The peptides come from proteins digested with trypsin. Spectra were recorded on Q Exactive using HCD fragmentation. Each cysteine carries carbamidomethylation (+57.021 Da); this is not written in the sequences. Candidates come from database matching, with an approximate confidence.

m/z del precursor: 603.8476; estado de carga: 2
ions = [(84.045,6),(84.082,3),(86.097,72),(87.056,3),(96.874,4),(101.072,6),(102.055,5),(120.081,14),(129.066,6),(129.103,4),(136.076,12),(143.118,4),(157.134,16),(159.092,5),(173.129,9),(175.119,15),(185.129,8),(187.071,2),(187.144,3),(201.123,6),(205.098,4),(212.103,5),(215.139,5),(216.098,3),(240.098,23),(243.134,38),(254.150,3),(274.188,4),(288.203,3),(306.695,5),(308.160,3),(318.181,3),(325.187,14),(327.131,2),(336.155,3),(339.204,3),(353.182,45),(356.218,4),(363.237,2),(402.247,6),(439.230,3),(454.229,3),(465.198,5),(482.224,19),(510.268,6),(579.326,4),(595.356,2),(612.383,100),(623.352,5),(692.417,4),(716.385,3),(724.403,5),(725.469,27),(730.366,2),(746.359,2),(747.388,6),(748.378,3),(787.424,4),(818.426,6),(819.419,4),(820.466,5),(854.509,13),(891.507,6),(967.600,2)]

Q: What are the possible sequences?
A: (pyro)-QQLELPIQVR, 99%

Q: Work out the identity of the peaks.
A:
84.05: a1+
86.10: imm(L/I)
101.07: imm(Q)
102.06: imm(E)
175.12: y1+
212.10: a2+
215.14: int LE-CO
240.10: b2+
243.13: int LE
274.19: y2+
306.70: y5++
325.19: a3+
336.16: b3-NH3+
339.20: int PIQ
353.18: b3+
356.22: int LEL
363.24: y6++
402.25: y3+
454.23: a4+
465.20: b4-NH3+
482.22: b4+
595.36: y5-NH3+
612.38: y5+
725.47: y6+
854.51: y7+
967.60: y8+